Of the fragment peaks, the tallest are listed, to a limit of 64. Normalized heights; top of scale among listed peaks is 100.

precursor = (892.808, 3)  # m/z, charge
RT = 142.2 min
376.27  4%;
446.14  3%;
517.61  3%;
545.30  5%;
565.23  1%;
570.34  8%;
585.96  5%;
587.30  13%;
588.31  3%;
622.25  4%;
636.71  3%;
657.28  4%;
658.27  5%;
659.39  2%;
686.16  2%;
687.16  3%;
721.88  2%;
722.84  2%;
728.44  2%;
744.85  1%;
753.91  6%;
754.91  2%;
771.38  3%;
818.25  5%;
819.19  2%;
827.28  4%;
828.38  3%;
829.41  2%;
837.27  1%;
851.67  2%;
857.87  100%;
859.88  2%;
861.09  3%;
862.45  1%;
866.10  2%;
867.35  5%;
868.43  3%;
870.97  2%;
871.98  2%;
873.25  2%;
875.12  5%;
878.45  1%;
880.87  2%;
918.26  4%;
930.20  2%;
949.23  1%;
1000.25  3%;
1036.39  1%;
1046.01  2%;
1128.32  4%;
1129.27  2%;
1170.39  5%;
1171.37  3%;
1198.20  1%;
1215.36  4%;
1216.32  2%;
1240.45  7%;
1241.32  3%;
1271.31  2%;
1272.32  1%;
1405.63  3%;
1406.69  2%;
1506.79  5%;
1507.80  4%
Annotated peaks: 376.27 = y1 | 587.30 = y3 | 588.31 = y3 M+1 | 657.28 = b5 | 658.27 = y4 | 659.39 = y4 M+1 | 753.91 = b13(2+) | 818.25 = y5 | 819.19 = y5 M+1 | 827.28 = b7 | 828.38 = b7 M+1 | 1170.39 = y9 | 1171.37 = y9 M+1 | 1405.63 = b12 | 1406.69 = b12 M+1 | 1506.79 = b13 | 1507.80 = b13 M+1
Top hit: (tmt)-GASVLAVDENGYTPALAC(cam)APNK(tmt)
Match probability: 0.90
Modifications: a TMT 6/10/11-plex tag on the N-terminus, carbamidomethylation on C18 and a TMT 6/10/11-plex tag on K22 | Calculated mass: 2675.3994 Da | Protein match: Serine/threonine-protein phosphatase 6 regulatory ankyrin repeat subunit A (ANKRD28, O15084) | Neutral mass: 2675.402 Da | Order taken from the database: G1-L5, A6-V7, D8-Y12, P14-A17, P20-N21

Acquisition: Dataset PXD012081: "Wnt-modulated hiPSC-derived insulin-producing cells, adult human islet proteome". This one is from Homo sapiens. The sample: run type: fraction series; material: hiPSC-derived pancreatic endocrine cells and adult pancreatic islets (mixed in TMT pool); extract: basic pH reversed-phase peptide fraction. The enzyme used for digestion was trypsin. The measurements used Orbitrap Fusion as the mass spectrometer and CID for fragmentation. MS2 resolution: low (0.5 m/z tolerance).